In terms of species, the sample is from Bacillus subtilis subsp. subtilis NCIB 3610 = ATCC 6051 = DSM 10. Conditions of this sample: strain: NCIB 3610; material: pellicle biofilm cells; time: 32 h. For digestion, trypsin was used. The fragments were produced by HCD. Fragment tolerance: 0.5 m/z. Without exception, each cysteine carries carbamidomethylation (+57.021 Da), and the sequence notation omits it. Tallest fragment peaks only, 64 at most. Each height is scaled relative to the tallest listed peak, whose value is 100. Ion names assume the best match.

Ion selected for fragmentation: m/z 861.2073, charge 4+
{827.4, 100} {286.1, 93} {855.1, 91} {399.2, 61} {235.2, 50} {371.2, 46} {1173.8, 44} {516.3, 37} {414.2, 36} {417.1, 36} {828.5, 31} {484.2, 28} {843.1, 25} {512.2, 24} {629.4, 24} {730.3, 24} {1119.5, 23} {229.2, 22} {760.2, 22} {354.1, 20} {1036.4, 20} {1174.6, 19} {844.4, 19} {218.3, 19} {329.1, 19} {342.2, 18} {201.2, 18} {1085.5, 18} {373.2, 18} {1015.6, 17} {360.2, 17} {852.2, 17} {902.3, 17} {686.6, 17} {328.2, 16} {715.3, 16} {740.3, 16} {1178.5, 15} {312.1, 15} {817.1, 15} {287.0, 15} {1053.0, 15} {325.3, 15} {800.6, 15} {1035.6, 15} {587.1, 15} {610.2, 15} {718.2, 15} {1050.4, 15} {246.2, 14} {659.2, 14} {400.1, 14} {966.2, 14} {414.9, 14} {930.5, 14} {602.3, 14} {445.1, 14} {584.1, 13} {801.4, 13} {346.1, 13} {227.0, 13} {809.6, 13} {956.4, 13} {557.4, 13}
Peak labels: 218.3 y2, 346.1 y3, 417.1 y4, 516.3 y5, 629.4 y6, 730.3 y7, 827.4 y8, 414.2 y8(2+), 956.4 y9, 1085.5 y10, 286.1 b3, 399.2 b4, 512.2 b5, 966.2 b18(2+), 1015.6 b19(2+), 328.2 y3-H2O, 329.1 y3-NH3, 371.2 a4, 400.1 b4 M+1, 828.5 y8 M+1
Peptide candidates:
  GIDLIIGGHTHTLVDKMEVVNNEEPTIVAQAK [90%]
Modifications: none; Monoisotopic mass: 3440.7974 Da; Error: +0.8 ppm; Explained intensity: 43%; Protein: Trifunctional nucleotide phosphoesterase protein YfkN (yfkN, O34313); Protein's organism: Bacillus subtilis; Measured neutral mass: 3440.800 Da